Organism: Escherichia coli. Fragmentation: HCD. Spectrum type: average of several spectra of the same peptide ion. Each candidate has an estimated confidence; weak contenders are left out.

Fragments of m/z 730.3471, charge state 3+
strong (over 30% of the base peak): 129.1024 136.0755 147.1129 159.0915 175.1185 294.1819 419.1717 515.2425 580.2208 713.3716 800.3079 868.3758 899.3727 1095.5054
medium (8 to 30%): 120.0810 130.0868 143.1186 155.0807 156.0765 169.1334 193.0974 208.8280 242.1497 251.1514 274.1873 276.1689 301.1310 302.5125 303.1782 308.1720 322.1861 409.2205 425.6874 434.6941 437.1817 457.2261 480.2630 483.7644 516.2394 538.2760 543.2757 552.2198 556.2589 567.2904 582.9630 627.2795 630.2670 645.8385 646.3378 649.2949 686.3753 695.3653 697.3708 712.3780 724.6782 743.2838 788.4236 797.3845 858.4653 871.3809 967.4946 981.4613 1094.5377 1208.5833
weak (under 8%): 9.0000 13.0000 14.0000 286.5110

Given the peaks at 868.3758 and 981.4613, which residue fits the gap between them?
The distance between the peaks is 113.0855, which fits the residue mass of leucine or isoleucine (L/I), 113.0841.

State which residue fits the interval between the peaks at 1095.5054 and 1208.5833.
Measured gap 113.0779 versus residue mass 113.0841: a match to leucine or isoleucine (L/I).

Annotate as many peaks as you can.
y_1-H2O at 129.1024, y_1-NH3 at 130.0868, Y immonium at 136.0755, y_1 at 147.1129, y_7-H2O²⁺ at 425.6874, y_7²⁺ at 434.6941, int HYGV at 457.2261, y_4 at 515.2425, y_4+i at 516.2394, a_5 at 552.2198, b_5 at 580.2208, y_5 at 630.2670, y_11²⁺ at 645.8385, y_11²⁺+i at 646.3378, y_12²⁺ at 695.3653, precursor-NH3³⁺ at 724.6782, b_6 at 743.2838, b_7 at 800.3079, y_7 at 868.3758, a_8 at 871.3809, b_8 at 899.3727, y_8 at 981.4613, y_9 at 1094.5377, b_10 at 1095.5054, b_11 at 1208.5833

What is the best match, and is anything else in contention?
Q(pyro)MAEHYGVPVILHTDHC(cam)AK - 99%

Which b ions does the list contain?
b5, b6, b7, b8, b10 and b11.

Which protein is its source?
Fructose-bisphosphate aldolase class 2 (fbaA, P0AB71), residues 96 to 114.

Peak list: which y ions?
y1, y4, y5, y7, y8, y9, y11 and y12.